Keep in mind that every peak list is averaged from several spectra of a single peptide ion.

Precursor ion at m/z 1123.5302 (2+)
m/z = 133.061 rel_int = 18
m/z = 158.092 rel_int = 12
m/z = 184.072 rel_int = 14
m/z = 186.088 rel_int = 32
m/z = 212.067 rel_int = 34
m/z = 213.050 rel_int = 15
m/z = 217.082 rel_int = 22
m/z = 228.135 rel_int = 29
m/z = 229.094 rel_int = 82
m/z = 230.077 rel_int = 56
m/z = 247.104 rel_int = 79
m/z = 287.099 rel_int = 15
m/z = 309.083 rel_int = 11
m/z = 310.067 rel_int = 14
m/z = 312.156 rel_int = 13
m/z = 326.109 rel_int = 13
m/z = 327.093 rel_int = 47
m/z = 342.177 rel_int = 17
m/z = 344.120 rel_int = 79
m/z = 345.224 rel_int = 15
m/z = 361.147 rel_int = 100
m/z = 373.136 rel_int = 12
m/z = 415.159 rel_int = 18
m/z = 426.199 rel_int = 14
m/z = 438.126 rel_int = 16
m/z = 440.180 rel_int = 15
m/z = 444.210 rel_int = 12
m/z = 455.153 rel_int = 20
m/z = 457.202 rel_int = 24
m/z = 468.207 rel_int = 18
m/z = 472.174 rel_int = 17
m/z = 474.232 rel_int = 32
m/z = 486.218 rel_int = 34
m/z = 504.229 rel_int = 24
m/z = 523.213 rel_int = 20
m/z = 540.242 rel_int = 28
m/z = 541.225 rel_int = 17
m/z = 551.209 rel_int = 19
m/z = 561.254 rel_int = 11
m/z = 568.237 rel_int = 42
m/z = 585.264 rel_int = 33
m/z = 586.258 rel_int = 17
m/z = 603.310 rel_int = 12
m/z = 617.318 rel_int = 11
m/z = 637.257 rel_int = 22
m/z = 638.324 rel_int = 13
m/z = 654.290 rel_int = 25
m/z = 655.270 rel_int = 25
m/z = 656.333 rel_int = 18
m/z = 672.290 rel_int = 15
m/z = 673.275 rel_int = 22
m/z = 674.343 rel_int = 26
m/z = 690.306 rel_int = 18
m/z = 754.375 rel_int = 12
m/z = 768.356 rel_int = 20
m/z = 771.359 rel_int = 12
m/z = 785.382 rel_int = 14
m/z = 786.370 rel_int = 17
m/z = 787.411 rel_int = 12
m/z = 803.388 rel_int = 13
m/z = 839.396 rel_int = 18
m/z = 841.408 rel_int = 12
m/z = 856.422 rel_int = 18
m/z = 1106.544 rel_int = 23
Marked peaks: 133.06: y1; 247.10: y2; 361.15: y3; 474.23: y4; 690.31: y6; 803.39: y7; 186.09: b2; 415.16: b4; 472.17: b5; 585.26: b6; 672.29: b7; 785.38: b8; 856.42: b9; 229.09: y2-H2O; 230.08: y2-NH3; 344.12: y3-NH3; 457.20: y4-NH3; 673.28: y6-NH3; 786.37: y7-NH3; 455.15: b5-NH3; 568.24: b6-NH3; 654.29: b7-H2O; 655.27: b7-NH3; 768.36: b8-NH3; 839.40: b9-NH3; 158.09: a2; 217.08: int SE; 228.14: int IN; 287.10: int NDG; 342.18: int INN; 444.21: int SEIN; 586.26: b6 M+1
Match: NANDGISLAQTTEGALSEINNN - very strong, 99%
Modifications: none | Elemental formula: C90H148N28O39 | Explained intensity: 62% | Backbone bonds with an ion: 13 of 21 | Order not shown by the fragments: N1-A2, N3-D4, Q10-A15, S17-E18

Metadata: Biological source: Escherichia coli. The method of fragmentation was HCD.